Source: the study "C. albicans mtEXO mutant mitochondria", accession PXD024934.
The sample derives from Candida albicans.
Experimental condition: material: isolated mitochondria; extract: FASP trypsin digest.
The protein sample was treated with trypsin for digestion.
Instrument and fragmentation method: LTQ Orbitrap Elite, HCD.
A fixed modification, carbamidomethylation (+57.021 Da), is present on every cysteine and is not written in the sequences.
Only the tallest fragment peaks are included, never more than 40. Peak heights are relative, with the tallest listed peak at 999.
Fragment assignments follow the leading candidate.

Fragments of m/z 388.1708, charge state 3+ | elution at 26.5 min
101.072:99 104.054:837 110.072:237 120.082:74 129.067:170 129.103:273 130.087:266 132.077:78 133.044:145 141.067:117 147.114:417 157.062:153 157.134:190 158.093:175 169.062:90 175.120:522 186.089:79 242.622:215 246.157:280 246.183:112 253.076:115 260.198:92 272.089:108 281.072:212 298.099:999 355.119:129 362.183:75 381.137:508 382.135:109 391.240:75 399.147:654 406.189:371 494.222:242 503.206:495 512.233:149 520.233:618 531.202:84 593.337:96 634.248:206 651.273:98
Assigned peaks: 298.099 (b2), 104.054 (imm M), 399.147 (b3), 520.233 (y4), 175.120 (y1), 381.137 (b3-H2O), 503.206 (y4-NH3), 406.189 (y3), 246.157 (y2), 494.222 (b4-H2O), 110.072 (imm H), 634.248 (y5-NH3), 158.093 (y1-NH3), 512.233 (b4), 133.044 (a1), 651.273 (y5)
Top candidate: CHTIMNCAR, firm
Modifications: only the fixed ones
Elemental formula: C44H75N17O14S3
Intensity explained: 66%
Backbone bonds with an ion: 7 of 8
Protein match: Succinate dehydrogenase [ubiquinone] iron-sulfur subunit, mitochondrial (SDH2, Q59QN7)
Protein positions: 233-241
Organism: Candida albicans
Order not shown by the fragments: C1-H2